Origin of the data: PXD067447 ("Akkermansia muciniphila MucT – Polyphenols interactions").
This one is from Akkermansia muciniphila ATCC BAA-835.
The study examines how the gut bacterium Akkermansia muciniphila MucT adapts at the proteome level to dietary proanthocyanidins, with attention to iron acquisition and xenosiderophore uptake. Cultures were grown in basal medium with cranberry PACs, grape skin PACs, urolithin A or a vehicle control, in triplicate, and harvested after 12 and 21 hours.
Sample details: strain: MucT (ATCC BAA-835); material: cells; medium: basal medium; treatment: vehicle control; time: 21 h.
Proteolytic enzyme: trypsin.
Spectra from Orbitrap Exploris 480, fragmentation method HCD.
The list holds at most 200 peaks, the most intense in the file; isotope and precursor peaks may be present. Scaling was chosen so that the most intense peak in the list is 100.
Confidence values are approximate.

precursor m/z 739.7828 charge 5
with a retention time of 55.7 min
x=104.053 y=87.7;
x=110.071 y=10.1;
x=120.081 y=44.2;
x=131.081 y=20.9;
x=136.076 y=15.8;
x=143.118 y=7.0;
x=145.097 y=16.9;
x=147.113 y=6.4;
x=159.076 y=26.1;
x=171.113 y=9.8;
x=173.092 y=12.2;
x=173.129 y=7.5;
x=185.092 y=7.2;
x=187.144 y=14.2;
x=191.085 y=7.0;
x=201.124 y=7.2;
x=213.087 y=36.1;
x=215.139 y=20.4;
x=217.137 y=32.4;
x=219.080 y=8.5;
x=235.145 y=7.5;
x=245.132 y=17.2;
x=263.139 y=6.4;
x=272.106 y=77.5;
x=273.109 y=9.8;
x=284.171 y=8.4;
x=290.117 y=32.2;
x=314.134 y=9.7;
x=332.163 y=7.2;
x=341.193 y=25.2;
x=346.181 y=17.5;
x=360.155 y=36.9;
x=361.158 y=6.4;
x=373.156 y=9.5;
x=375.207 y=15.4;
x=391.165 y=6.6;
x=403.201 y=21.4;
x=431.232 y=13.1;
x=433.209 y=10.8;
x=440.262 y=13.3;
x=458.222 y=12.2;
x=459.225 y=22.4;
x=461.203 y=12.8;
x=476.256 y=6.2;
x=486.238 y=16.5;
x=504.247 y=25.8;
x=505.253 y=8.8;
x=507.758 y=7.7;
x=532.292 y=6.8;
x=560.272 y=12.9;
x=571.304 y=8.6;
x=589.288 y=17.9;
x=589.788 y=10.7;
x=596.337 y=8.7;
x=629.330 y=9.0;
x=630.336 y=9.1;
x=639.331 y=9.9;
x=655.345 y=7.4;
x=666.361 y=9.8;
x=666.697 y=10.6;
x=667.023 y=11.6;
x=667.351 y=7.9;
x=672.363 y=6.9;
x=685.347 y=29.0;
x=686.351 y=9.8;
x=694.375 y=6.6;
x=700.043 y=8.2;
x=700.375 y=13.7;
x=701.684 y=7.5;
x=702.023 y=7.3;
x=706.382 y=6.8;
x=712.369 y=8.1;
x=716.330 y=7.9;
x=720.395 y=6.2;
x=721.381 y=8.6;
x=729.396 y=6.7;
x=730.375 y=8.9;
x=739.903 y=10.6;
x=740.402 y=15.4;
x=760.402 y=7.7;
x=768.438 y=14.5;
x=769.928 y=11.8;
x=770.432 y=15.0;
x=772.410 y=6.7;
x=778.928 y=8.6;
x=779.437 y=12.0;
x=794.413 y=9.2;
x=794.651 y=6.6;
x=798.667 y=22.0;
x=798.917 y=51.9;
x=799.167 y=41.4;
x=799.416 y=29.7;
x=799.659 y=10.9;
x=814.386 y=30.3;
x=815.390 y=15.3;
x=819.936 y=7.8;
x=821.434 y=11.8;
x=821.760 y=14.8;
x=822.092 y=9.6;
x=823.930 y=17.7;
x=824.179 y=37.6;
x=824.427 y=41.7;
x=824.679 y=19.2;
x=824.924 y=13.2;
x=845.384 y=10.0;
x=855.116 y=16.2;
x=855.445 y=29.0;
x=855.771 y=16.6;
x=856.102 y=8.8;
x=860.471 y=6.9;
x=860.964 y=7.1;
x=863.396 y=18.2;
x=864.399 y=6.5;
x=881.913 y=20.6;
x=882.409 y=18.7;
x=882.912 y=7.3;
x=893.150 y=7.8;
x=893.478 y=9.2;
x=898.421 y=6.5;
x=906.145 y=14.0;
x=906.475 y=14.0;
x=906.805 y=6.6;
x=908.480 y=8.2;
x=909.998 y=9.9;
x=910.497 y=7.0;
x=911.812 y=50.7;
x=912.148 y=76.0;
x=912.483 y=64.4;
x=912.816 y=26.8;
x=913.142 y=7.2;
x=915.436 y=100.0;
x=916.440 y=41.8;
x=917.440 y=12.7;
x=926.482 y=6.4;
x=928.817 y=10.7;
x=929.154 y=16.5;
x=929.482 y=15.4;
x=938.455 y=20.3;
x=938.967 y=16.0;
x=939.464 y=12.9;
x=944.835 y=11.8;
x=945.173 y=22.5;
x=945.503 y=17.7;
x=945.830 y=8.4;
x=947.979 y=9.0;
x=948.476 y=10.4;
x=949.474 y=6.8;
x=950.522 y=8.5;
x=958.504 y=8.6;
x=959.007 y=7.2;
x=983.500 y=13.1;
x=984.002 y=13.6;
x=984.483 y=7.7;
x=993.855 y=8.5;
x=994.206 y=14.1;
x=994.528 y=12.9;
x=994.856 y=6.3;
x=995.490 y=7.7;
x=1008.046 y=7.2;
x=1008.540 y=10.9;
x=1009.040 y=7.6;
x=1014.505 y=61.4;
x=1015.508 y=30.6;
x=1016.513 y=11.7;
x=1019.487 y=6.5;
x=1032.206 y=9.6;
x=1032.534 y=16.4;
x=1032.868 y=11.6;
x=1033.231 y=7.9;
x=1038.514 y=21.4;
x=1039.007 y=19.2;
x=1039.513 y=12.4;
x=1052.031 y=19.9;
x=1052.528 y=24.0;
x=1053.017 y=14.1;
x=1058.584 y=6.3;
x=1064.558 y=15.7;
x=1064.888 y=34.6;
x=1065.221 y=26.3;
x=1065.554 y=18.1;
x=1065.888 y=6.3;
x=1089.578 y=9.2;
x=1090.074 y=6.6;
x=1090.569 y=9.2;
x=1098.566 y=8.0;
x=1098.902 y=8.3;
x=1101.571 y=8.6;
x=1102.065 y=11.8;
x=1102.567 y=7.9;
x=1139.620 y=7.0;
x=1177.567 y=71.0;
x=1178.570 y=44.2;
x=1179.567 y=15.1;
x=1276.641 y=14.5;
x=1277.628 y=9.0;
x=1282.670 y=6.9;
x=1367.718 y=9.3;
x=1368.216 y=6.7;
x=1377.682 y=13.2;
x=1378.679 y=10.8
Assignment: ASMITPDFVGLTFLVHAGKNFATVYVTENMVGHK (99%)
Modified residues: none | Molecular formula: C169H260N42O47S2 | Monoisotopic mass: 3693.8687 Da | Share of listed intensity explained: 64% | Bond coverage: 28 of 33 | From protein: Small ribosomal subunit protein uS19 (rpsS, B2UMT6) | Order not shown by the fragments: A1-S2, G18-A22
Fragment assignments: 147.113 y1, 284.171 y2, 341.193 y3, 440.262 y4, 571.304 y5, 685.347 y6, 814.386 y7, 915.436 y8, 458.222 y8^2+, 1014.505 y9, 507.758 y9^2+, 1177.567 y10, 589.288 y10^2+, 1276.641 y11, 1377.682 y12, 947.979 y17^2+, 983.500 y18^2+, 1052.031 y19^2+, 701.684 y19^3+, 1101.571 y20^2+, 772.410 y21^3+, 821.434 y22^3+, 855.116 y23^3+, 911.812 y25^3+, 944.835 y26^3+, 993.855 y27^3+, 1032.206 y28^3+, 1064.558 y29^3+, 159.076 b2, 290.117 b3, 403.201 b4, 504.247 b5, 716.330 b7, 863.396 b8, 1019.487 b10, 898.421 y8-NH3, 272.106 b3-H2O, 486.238 b5-H2O, 845.384 b8-H2O, 131.081 a2, 375.207 a4, 476.256 a5, 143.118 int. GL-CO, 145.097 int. AT-CO, 171.113 int. GL, 173.092 int. AT, 173.129 int. TV-CO, 185.092 int. PD-CO, 187.144 int. IT-CO, 191.085 int. SM-CO, 201.124 int. TV, 213.087 int. PD, 215.139 int. IT, 217.137 int. MI-CO, 219.080 int. SM, 235.145 int. VY-CO, 245.132 int. MI, 263.139 int. VY, 314.134 int. TPD, 332.163 int. SMI, 346.181 int. MIT, 360.155 int. PDF, 433.209 int. SMIT, 459.225 int. PDFV, 461.203 int. TPDF, 629.330 int. PDFVGL, 104.053 immonium M, 110.071 immonium H, 120.081 immonium F, 136.076 immonium Y, 273.109 b3-H2O M+1, 361.158 int. PDF M+1, 505.253 b5 M+1, 589.788 y10^2+ M+1, 686.351 y6 M+1, 702.023 y19^3+ M+1, 815.390 y7 M+1, 855.445 y23^3+ M+1, 864.399 b8 M+1, 912.148 y25^3+ M+1, 912.483 y25^3+ M+2, 912.816 y25^3+ M+3, 916.440 y8 M+1, 917.440 y8 M+2, 945.173 y26^3+ M+1, 945.503 y26^3+ M+2, 945.830 y26^3+ M+3, 948.476 y17^2+ M+1, 984.002 y18^2+ M+1, 1015.508 y9 M+1, 1016.513 y9 M+2, 1032.534 y28^3+ M+1, 1032.868 y28^3+ M+2, 1052.528 y19^2+ M+1, 1064.888 y29^3+ M+1, 1065.221 y29^3+ M+2, 1065.554 y29^3+ M+3, 1102.065 y20^2+ M+1, 1102.567 y20^2+ M+2, 1178.570 y10 M+1, 1179.567 y10 M+2, 1378.679 y12 M+1